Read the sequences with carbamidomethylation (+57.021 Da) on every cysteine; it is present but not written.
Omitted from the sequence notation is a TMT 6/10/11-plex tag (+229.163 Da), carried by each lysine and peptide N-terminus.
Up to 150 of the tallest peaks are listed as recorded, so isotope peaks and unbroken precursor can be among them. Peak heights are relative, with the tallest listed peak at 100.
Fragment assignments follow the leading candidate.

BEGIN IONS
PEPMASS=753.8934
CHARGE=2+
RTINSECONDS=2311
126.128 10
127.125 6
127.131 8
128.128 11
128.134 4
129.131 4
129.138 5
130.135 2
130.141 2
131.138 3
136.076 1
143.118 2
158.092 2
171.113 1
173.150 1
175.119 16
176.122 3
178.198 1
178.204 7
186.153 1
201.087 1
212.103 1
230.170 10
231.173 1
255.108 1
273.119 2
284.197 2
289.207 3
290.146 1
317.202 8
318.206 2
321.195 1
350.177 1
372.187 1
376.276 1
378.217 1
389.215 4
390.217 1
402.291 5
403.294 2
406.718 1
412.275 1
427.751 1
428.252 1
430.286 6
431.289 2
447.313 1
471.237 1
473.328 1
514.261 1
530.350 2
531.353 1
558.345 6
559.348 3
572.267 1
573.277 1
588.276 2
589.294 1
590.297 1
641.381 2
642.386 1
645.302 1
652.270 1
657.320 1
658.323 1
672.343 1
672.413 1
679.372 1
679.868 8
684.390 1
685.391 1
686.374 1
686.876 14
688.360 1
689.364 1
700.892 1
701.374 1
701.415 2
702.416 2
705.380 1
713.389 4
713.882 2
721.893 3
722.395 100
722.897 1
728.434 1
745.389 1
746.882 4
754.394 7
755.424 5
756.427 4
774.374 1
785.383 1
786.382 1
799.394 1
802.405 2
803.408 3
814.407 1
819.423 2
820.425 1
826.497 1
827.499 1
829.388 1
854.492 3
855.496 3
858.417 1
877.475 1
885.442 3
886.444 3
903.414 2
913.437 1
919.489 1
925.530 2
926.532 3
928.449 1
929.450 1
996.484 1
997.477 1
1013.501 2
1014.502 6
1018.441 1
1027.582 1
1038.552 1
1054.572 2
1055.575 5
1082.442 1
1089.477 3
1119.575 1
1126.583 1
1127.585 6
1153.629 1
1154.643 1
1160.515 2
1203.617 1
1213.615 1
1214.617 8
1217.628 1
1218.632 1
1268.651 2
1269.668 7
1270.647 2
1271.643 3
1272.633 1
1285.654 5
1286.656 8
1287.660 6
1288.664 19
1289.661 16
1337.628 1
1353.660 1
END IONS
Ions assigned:
m/z 175.12: y1
m/z 128.13: tag reporter
m/z 230.17: cleaved tag
m/z 126.13: tag reporter
m/z 317.20: b1
m/z 127.13: tag reporter
m/z 430.29: b2
m/z 558.35: b3
m/z 127.13: tag reporter
m/z 129.14: tag reporter
m/z 755.42: b5-CH4SO
m/z 402.29: a2
m/z 128.13: tag reporter
m/z 756.43: b5-CH4SO iso1
m/z 129.13: tag reporter
m/z 389.22: y3
m/z 559.35: b3 iso1
m/z 131.14: tag reporter
m/z 886.44: y8-CH4SO iso1
m/z 885.44: y8-CH4SO
m/z 854.49: b6-CH4SO
m/z 289.21: a1
m/z 721.89: precursor-CH4SO 2+
m/z 176.12: y1 iso1
m/z 130.14: tag reporter
m/z 273.12: y2-NH3
m/z 130.14: tag reporter
m/z 530.35: a3
m/z 431.29: b2 iso1
m/z 802.41: y7
m/z 641.38: b4-CH4SO
m/z 1013.50: y9-CH4SO
m/z 1054.57: b8-CH4SO
m/z 925.53: b7-CH4SO
m/z 158.09: y1-NH3
m/z 403.29: a2 iso1
m/z 318.21: b1 iso1
m/z 819.42: b5
m/z 589.29: y5
m/z 531.35: a3 iso1
m/z 290.15: y2
m/z 642.39: b4-CH4SO iso1
m/z 820.43: b5 iso1
m/z 390.22: y3 iso1
m/z 372.19: y3-NH3
m/z 688.36: y6
m/z 231.17: cleaved tag iso1
m/z 1126.58: y10-CH4SO
m/z 705.38: b4
m/z 689.36: y6 iso1
m/z 572.27: y5-NH3
m/z 590.30: y5 iso1
m/z 785.38: y7-NH3
m/z 412.28: b2-H2O
What it could be:
1) SIQM[Oxidation]NVAEVDR [0.99]
Mods: oxidation on M4
Elemental formula: C59[13C]4H108N17[15N]O22S
Precursor mass error: +0.8 ppm
Share of listed intensity explained: 35%
Backbone bonds with an ion: 9 of 10
Measured neutral mass: 1505.772 Da
Specificity: one end was not made by the enzyme

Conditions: This sample is of Mus musculus origin. Protease: trypsin. Instrument: Orbitrap Fusion Lumos, HCD.